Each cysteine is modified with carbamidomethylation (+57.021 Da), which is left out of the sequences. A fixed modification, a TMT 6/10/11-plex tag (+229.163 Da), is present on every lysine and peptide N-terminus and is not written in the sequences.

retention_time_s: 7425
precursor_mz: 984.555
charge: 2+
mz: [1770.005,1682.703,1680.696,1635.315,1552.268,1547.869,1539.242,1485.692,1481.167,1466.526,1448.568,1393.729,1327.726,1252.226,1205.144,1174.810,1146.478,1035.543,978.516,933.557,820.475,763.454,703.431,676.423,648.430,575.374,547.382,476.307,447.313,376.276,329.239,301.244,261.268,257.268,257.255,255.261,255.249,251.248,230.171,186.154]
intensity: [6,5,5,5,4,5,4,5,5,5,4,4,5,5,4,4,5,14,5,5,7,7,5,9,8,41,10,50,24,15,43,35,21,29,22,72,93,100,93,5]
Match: VFVTSGLGGMSGAQAK 0.99
Mods: only the fixed ones | Intensity explained: 47% | Bonds covered: 12 of 15 | Order taken from the database: G9-S11, G12-A13
Peak assignments:
m/z 230.171: whole tag
m/z 301.244: a1
m/z 329.239: b1
m/z 376.276: y1
m/z 447.313: y2
m/z 476.307: b2
m/z 547.382: a3
m/z 575.374: b3
m/z 648.430: a4
m/z 676.423: b4
m/z 703.431: y5
m/z 763.454: b5
m/z 820.475: b6
m/z 933.557: b7
m/z 978.516: y8
m/z 1035.543: y9
m/z 1393.729: b13

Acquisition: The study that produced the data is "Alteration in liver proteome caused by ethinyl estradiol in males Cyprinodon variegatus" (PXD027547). Sample source (organism): Cyprinodon variegatus. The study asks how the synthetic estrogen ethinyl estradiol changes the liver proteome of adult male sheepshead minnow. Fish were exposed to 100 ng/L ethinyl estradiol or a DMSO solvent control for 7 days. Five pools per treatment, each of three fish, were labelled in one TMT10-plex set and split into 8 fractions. Sample details: run type: fraction series; material: liver; sex: male; TMT mix: 5 ethinyl estradiol 100 ng/L pools and 5 solvent control (DMSO) pools; time: 7 days exposure. Protein digestion was performed with trypsin. MS instrument: LTQ Orbitrap Elite.